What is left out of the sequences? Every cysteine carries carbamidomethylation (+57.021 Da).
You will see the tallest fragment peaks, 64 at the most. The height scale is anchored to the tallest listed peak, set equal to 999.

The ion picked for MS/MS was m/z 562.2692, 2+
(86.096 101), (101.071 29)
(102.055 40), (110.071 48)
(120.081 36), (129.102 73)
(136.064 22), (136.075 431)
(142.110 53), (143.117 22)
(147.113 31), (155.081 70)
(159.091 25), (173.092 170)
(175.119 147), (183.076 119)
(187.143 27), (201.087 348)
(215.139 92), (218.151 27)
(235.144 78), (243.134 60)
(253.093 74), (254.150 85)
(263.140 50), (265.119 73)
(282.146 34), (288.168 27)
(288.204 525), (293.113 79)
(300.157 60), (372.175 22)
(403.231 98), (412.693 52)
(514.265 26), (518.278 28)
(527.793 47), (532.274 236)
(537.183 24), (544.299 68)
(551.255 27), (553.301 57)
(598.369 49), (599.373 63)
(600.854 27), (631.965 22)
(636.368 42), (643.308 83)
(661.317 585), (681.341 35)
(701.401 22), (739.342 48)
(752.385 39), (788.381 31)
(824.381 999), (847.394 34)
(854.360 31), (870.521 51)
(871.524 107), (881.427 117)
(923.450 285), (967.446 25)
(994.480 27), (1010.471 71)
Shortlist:
1. EAVYEEDIR - secure
Calculated mass: 1122.5193 Da
Share of listed intensity explained: 71%
Cleavages seen: 8 of 8
Protein match: Uncharacterized protein (TGME49_217680, S8EUV4)
Order taken from the database: none
Assignments: Imm-L/I (86.096), a1 (102.055), Imm-Y (136.075), a2 (173.092), y1 (175.119), b2-18 (183.076), b2 (201.087), internal VY-28 (235.144), internal VY (263.140), internal YE-28 (265.119), b3-18 (282.146), y2 (288.204), internal YE (293.113), b3 (300.157), y3 (403.231), y6(2+) (412.693), y4-18 (514.265), y4 (532.274), internal YEED (537.183), y5-18 (643.308), y5 (661.317), y6 (824.381), y7 (923.450), y8 (994.480)

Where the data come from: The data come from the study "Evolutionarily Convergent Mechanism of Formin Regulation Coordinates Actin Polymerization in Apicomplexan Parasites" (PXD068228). In terms of species, the sample is from Toxoplasma gondii ME49. Recorded for this sample: strain: ME49; extract: in-gel tryptic digest. Proteolysis: trypsin. The mass spectrometer was Orbitrap Eclipse.